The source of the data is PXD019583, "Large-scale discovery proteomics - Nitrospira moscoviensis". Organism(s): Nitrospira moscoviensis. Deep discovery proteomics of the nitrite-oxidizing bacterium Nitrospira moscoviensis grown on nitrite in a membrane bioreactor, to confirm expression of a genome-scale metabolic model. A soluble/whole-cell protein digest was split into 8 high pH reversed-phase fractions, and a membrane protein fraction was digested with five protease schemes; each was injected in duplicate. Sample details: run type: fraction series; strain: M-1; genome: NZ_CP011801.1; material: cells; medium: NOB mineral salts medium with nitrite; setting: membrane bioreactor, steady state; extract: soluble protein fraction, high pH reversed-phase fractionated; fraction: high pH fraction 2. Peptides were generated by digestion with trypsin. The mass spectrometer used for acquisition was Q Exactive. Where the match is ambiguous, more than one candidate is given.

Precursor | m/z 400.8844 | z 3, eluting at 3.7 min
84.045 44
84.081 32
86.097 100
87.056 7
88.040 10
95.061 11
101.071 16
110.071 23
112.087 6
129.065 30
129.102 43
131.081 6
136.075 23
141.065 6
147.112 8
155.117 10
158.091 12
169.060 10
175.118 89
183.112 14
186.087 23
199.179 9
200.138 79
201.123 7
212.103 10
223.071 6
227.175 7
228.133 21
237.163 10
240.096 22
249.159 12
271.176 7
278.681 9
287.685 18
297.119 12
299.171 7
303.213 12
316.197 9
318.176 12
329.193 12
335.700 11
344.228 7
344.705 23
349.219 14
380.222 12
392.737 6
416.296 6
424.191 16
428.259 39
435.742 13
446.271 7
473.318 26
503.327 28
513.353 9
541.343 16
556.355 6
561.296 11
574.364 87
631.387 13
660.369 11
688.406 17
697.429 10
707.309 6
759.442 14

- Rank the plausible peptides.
  QQGQAGGTGLKR
ID confidence: 99%
Also possible: -

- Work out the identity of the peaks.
  175.118 y1, 303.213 y2, 416.296 y3, 473.318 y4, 237.163 y4++, 574.364 y5, 287.685 y5++, 631.387 y6, 316.197 y6++, 688.406 y7, 344.705 y7++, 759.442 y8, 380.222 y8++, 158.091 y1-NH3, 200.138 y3-NH3++, 556.355 y5-H2O, 278.681 y5-H2O++, 335.700 y7-H2O++, 435.742 y9-NH3++, 240.096 b2-NH3, 297.119 b3-NH3, 424.191 b4-H2O, 101.071 a1, 129.065 internal AG, 186.087 internal QG, 84.045 Q-NH3 immonium, 84.081 K-NH3 immonium, 86.097 L/I immonium, 112.087 R-NH3 immonium
Further peaks fit a co-eluting peptide: RATVIVDKNGK/3 at m/z 400.90, with 147.112 y1, 318.176 y3, 329.193 b3, 428.259 b4, 446.271 y4, 541.343 b5, 561.296 y5, 660.369 y6